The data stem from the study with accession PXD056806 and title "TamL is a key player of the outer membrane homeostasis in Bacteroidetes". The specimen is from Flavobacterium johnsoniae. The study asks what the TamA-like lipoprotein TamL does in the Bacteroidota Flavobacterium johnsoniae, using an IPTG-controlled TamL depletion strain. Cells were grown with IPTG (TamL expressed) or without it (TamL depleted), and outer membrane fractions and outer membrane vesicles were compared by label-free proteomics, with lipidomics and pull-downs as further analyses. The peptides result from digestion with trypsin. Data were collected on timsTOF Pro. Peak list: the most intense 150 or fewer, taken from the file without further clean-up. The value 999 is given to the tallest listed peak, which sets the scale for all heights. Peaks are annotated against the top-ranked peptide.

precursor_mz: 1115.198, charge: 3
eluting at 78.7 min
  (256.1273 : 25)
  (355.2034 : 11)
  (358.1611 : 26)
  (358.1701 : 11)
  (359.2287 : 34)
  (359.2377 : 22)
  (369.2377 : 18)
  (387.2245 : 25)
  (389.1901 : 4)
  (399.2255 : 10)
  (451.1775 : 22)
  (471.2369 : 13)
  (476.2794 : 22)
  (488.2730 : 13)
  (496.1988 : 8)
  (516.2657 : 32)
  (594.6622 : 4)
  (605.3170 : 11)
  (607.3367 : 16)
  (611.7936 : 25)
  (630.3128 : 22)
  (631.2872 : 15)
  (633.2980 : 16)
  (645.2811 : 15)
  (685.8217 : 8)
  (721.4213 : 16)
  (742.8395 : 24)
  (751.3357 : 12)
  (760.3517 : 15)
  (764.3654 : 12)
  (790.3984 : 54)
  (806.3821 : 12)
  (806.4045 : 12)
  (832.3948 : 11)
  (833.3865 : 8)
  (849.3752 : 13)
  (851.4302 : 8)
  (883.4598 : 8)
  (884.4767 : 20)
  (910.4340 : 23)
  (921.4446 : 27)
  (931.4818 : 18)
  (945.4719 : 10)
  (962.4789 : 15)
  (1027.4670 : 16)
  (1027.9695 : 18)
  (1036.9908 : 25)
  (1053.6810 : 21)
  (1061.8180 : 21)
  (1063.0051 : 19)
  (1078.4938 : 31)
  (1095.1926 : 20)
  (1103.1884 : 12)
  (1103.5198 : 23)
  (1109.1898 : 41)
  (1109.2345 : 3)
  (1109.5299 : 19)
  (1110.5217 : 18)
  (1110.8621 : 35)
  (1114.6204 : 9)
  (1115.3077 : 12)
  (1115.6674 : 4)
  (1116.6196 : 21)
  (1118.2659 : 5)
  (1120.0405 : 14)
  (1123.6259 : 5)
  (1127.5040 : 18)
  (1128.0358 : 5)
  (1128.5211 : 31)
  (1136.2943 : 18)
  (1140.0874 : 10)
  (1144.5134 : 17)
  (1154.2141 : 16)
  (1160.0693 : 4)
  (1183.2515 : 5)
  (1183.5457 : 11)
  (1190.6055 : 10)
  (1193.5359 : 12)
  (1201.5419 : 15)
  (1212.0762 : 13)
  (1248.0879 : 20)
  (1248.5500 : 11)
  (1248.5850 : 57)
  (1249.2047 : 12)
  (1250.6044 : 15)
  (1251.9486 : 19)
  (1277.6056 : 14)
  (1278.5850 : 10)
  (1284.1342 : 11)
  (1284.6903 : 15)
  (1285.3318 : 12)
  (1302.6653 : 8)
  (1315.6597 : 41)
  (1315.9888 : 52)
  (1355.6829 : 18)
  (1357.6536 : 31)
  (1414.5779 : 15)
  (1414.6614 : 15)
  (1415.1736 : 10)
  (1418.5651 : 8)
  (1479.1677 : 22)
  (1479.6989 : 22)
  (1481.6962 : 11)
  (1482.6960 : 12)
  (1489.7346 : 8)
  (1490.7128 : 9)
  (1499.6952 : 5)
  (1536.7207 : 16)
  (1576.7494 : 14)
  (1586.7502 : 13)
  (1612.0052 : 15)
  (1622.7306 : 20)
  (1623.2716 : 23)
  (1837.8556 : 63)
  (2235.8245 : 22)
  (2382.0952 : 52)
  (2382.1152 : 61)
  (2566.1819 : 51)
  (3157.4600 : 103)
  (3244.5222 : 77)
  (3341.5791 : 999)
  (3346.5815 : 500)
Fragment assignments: 476.28 -> y4, 605.32 -> y5 +E, 790.40 -> y7 +GQ, 921.44 -> y8 +M, 2382.10 -> y21, 1248.09 -> y22++ +I, 2566.18 -> y23 +A, 1414.66 -> y25++ +DF, 1479.17 -> y26++ +E, 3157.46 -> y28 +SL, 3244.52 -> y29 +S, 1622.73 -> y29++, 387.22 -> b4, 516.27 -> b5 +E, 631.29 -> b6 +D, 962.48 -> b9 +FAI, 1190.61 -> b11 +EV, 1212.08 -> b22++, 1277.61 -> b23++ +M, 910.43 -> y16-NH3++, 256.13 -> b3-H2O, 760.35 -> b7-H2O, 1586.75 -> b15-H2O, 359.23 -> a4, 488.27 -> a5, 1109.19 -> precursor-H2O+++, 358.16 -> int. LED, 1109.53 -> precursor-H2O+++ M+1, 1248.59 -> y22++ M+1, 1415.17 -> y25++ M+1
Peptide: VSSLEDFAIEVTSEPEKDFNNAMGQESLTR
Match probability: 90%
Mods: none
Calculated mass: 3342.5562 Da
Intensity explained: 23%
Backbone bonds with an ion: 13 of 29
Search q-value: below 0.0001
Order taken from the database: S3-L4, E10-V11, T12-A22, G24-Q25, S27-R30